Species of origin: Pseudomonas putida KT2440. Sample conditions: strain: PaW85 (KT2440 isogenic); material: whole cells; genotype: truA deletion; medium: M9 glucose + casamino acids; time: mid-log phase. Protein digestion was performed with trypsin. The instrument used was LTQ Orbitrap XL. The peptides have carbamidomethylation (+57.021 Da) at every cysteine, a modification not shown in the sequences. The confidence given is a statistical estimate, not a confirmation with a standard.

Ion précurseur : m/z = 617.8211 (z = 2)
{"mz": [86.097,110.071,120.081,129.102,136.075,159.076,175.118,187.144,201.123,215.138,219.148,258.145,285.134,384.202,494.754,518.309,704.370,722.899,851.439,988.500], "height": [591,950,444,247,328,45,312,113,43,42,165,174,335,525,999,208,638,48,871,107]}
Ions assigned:
110.071,H immonium
120.081,F immonium
175.118,y1
219.148,a2
285.134,internal-FH
384.202,b3
494.754,y8(2+)
518.309,y4
704.370,y6
851.439,y7
988.500,y8
Putative peptide: VFHFGEPFVR
Estimated probability: 99%
Modified residues: none; Monoisotopic mass: 1233.6295 Da; Precursor error: -1.5 ppm; Matched intensity: 77%; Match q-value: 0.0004; Residues whose order the peaks leave open: V1-F2, G5-E6, P7-V9